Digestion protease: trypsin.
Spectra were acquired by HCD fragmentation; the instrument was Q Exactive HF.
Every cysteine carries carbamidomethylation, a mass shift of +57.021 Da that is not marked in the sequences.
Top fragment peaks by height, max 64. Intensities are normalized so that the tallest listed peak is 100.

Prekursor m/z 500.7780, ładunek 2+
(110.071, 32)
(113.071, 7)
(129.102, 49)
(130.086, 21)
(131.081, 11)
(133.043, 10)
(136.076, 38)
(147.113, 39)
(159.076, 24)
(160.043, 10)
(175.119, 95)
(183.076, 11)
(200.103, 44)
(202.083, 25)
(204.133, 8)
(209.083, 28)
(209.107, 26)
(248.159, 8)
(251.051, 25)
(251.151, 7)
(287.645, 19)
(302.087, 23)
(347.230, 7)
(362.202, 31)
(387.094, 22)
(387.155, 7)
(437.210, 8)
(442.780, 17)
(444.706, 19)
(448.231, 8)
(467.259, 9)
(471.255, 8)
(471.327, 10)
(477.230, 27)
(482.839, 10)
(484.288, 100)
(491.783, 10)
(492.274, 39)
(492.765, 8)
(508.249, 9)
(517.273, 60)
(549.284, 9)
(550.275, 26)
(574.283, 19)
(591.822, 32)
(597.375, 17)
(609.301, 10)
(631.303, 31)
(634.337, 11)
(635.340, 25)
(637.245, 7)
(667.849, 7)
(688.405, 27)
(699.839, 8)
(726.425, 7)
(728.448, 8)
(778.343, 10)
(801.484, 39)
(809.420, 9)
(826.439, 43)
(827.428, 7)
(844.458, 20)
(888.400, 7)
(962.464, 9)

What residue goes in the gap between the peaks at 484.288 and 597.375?
The distance between the peaks is 113.087, which fits the residue mass of leucine or isoleucine (L/I), 113.084.

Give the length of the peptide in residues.
Residue count: 8.

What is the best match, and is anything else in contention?
RVLDINDR
Probability correct: 90%

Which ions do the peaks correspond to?
mz,ion
175.119,y1
467.259,b4-17
484.288,b4
492.274,precursor-17^2
517.273,y4
597.375,b5
809.420,b7-17
826.439,b7
827.428,y7-17
844.458,y7

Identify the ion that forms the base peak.
That's b4 at m/z 484.288, in other words the first 4 residues (RVLD), charge 1+.